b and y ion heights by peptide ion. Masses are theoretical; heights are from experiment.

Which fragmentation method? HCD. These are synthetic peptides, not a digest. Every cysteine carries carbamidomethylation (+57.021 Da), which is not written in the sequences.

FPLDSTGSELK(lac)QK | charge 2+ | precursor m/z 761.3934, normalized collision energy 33
> 147.113; 1000 y1
> 245.128; 477 b2
> 275.171; 151 y2
> 358.213; 136 b3
> 473.239; 186 b4
> 475.287; 223 y3
> 588.372; 175 y4
> 687.859; 328 y12^2
> 804.446; 71 y6
> 861.468; 118 y7
> 962.515; 163 y8
> 1047.499; 86 b10
> 1049.547; 406 y9
> 1164.574; 648 y10
> 1277.658; 382 y11

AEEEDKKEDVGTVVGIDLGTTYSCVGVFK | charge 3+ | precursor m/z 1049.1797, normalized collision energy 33
> 147.113; 500 y1
> 197.128; 369 y3^2
> 294.181; 749 y2
> 450.271; 706 y4
> 549.340; 220 y5
> 796.402; 411 y7
> 959.466; 430 y8
> 1060.513; 237 y9
> 1161.561; 668 y10
> 1218.582; 1000 y11
> 1331.666; 324 y12
> 1446.693; 282 y13

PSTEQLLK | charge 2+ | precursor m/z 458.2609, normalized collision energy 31
> 147.113; 434 y1
> 185.092; 259 b2
> 260.197; 158 y2
> 286.140; 58 b3
> 373.281; 81 y3
> 409.735; 20 y7^2
> 415.182; 50 b4
> 501.340; 85 y4
> 543.241; 152 b5
> 630.382; 50 y5
> 656.325; 178 b6
> 731.430; 438 y6
> 769.409; 17 b7
> 818.462; 1000 y7

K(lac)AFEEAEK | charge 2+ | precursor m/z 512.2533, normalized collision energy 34
> 147.113; 202 y1
> 272.160; 263 b2
> 276.155; 156 y2
> 347.193; 274 y3
> 419.229; 197 b3
> 476.235; 249 y4
> 548.271; 26 b4
> 605.278; 237 y5
> 677.314; 11 b5
> 752.346; 1000 y6
> 823.383; 754 y7

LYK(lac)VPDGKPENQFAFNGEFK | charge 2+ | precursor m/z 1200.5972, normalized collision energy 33
> 147.113; 41 y1
> 277.155; 99 b2
> 294.181; 246 y2
> 477.271; 1000 b3
> 480.245; 106 y4
> 576.339; 53 b4
> 594.288; 99 y5
> 714.333; 16 y12^2
> 741.357; 100 y6
> 806.891; 14 y14^2
> 812.394; 88 y7
> 912.931; 93 y16^2
> 959.462; 77 y8
> 962.465; 28 y17^2
> 1062.523; 15 y18^2
> 1087.521; 28 y9
> 1201.564; 105 y10
> 1427.659; 351 y12
> 1555.754; 27 y13
> 1612.775; 69 y14
> 1824.855; 207 y16
> 1923.924; 19 y17

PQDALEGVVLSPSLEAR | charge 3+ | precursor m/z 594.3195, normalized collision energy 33
> 175.119; 129 y1
> 226.119; 89 b2
> 246.156; 218 y2
> 288.161; 9 y5^2
> 336.687; 324 y6^2
> 341.146; 179 b3
> 375.199; 51 y3
> 380.203; 58 y7^2
> 412.183; 183 b4
> 488.283; 79 y4
> 525.267; 170 b5
> 575.315; 197 y5
> 654.309; 100 b6
> 672.367; 1000 y6
> 711.331; 370 b7
> 759.400; 781 y7
> 810.399; 417 b8
> 872.484; 577 y8
> 909.468; 201 b9
> 971.552; 178 y9
> 1022.552; 14 b10
> 1127.642; 11 y11

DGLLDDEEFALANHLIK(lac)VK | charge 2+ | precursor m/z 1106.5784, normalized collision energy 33
> 147.113; 487 y1
> 246.181; 202 y2
> 286.140; 1000 b3
> 399.224; 169 b4
> 446.297; 502 y3
> 514.251; 510 b5
> 559.381; 258 y4
> 809.524; 187 y6
> 887.363; 150 b8
> 923.567; 254 y7
> 994.604; 411 y8
> 1178.726; 377 y10
> 1325.794; 344 y11
> 1454.837; 279 y12

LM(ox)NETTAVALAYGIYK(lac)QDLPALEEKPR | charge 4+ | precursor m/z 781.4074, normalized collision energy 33
> 175.119; 267 y1
> 261.127; 61 b2
> 272.172; 148 y2
> 375.170; 157 b3
> 400.267; 87 y3
> 470.267; 94 y8^2
> 499.275; 63 y12^3
> 504.212; 45 b4
> 526.809; 33 y9^2
> 529.309; 91 y4
> 648.351; 84 y11^2
> 658.352; 155 y5
> 706.308; 53 b6
> 748.409; 250 y12^2
> 771.436; 106 y6
> 777.345; 309 b7
> 829.941; 282 y13^2
> 842.473; 78 y7
> 876.413; 158 b8
> 886.483; 84 y14^2
> 914.994; 334 y15^2
> 939.526; 1000 y8
> 947.450; 333 b9
> 978.493; 124 b17^2
> 996.525; 301 y16^2
> 1032.044; 125 y17^2
> 1052.610; 231 y9
> 1167.637; 333 y10
> 1295.695; 330 y11
> 1495.812; 116 y12
> 1658.875; 54 y13

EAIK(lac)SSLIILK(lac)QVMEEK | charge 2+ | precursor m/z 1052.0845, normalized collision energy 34
> 147.113; 96 y1
> 201.087; 473 b2
> 276.155; 204 y2
> 314.171; 184 b3
> 405.198; 200 y3
> 514.287; 255 b4
> 536.238; 575 y4
> 601.319; 135 b5
> 635.307; 437 y5
> 688.351; 88 b6
> 763.365; 432 y6
> 801.435; 208 b7
> 914.510; 185 b15^2
> 914.519; 185 b8
> 963.482; 714 y7
> 1027.603; 97 b9
> 1076.566; 893 y8
> 1140.688; 46 b10
> 1189.650; 1000 y9
> 1302.734; 734 y10
> 1415.818; 247 y11
> 1502.850; 445 y12
> 1589.882; 724 y13
> 1789.998; 150 y14

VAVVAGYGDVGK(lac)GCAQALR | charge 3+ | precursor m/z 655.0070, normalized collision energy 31
> 171.113; 686 b2
> 175.119; 1000 y1
> 270.181; 797 b3
> 288.203; 250 y2
> 359.240; 418 y3
> 369.250; 204 b4
> 440.287; 119 b5
> 487.299; 202 y4
> 497.308; 30 b6
> 516.766; 224 y9^2
> 558.336; 458 y5
> 652.325; 187 y12^2
> 717.393; 56 b8
> 738.861; 12 b15^2
> 775.388; 377 y7
> 797.886; 137 y15^2
> 802.891; 11 b16^2
> 832.420; 162 b9
> 931.488; 258 b10
> 1032.526; 237 y9

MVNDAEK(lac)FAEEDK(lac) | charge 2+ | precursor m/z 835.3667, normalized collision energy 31
> 219.134; 30 y1
> 231.116; 1000 b2
> 334.161; 196 y2
> 345.159; 182 b3
> 460.186; 272 b4
> 463.203; 416 y3
> 531.223; 65 b5
> 592.246; 516 y4
> 605.777; 37 y9^2
> 660.266; 130 b6
> 663.283; 624 y5
> 663.291; 624 y10^2
> 720.312; 76 y11^2
> 769.846; 72 y12^2
> 810.352; 965 y6
> 860.382; 12 b7
> 1007.450; 73 b8
> 1010.468; 499 y7
> 1078.487; 29 b9
> 1139.510; 557 y8
> 1207.530; 9 b10
> 1210.547; 331 y9
> 1325.574; 300 y10
> 1439.617; 409 y11
> 1538.686; 13 y12

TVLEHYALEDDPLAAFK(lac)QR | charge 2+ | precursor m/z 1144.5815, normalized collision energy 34
> 175.119; 200 y1
> 201.123; 154 b2
> 314.207; 89 b3
> 443.250; 69 b4
> 503.294; 41 y3
> 580.309; 234 b5
> 650.362; 39 y4
> 721.399; 68 y5
> 743.372; 161 b6
> 792.436; 95 y6
> 814.409; 135 b7
> 923.460; 112 y15^2
> 927.493; 64 b8
> 1002.573; 1000 y8
> 1117.600; 180 y9
> 1232.627; 120 y10
> 1286.590; 70 b11
> 1361.670; 214 y11
> 1474.754; 150 y12
> 1545.791; 367 y13
> 1567.764; 39 b14
> 1708.854; 204 y14
> 1845.913; 47 y15

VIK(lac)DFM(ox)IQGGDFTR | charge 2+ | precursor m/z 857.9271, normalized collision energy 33
> 175.119; 656 y1
> 213.160; 342 b2
> 276.167; 119 y2
> 413.276; 234 b3
> 423.235; 404 y3
> 528.303; 140 b4
> 538.262; 96 y4
> 595.283; 171 y5
> 652.305; 823 y6
> 720.347; 82 b12^2
> 780.363; 1000 y7
> 822.407; 106 b6
> 893.448; 899 y8
> 1040.483; 329 y9
> 1187.551; 266 y10
> 1302.578; 509 y11
> 1439.688; 487 b12
> 1502.694; 203 y12